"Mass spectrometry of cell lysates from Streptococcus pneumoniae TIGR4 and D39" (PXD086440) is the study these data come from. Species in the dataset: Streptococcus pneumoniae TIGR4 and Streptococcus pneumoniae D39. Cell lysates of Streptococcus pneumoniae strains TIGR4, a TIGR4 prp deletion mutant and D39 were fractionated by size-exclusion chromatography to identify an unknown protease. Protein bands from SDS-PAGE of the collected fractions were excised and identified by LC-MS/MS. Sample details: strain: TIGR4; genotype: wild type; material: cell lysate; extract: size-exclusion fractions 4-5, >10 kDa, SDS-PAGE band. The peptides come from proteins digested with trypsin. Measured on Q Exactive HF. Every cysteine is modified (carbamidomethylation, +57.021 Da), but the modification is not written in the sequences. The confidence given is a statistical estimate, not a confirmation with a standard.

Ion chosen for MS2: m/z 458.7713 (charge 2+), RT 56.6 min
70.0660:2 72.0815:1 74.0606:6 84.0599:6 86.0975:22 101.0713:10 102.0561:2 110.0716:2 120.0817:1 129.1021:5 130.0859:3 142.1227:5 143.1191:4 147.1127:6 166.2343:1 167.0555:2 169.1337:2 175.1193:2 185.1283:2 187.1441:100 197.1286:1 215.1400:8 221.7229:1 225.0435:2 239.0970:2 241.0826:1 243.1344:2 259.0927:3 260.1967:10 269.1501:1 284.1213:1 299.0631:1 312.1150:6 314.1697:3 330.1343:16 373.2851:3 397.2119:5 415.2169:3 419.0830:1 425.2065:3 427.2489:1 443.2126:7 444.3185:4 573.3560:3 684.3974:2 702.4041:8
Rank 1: TIEEALLK
Probability correct: 0.99
Formula: C41H73N9O14
Monoisotopic mass: 915.5277 Da
Precursor mass error: +0.4 ppm
Intensity explained: 71%
From protein: ATP-dependent DNA helicase (pcrA, A0A0H2ZN88)
Position in protein: 361-368
Species: Streptococcus pneumoniae
Measured neutral mass: 915.528 Da
Order not shown by the fragments: T1-I2
Explained peaks:
187.1441 a2
86.0975 imm. L/I
260.1967 y2
215.1400 b2
702.4041 y6
443.2126 int(IEEA)
74.0606 a1
147.1127 y1
129.1021 y1-H2O
444.3185 y4
259.0927 int(EE)
314.1697 int(EAL)
130.0859 y1-NH3
573.3560 y5
373.2851 y3
185.1283 int(AL)
243.1344 int(IE)
684.3974 y6-H2O
102.0561 imm. E
241.0826 int(EE-H2O)
197.1286 b2-H2O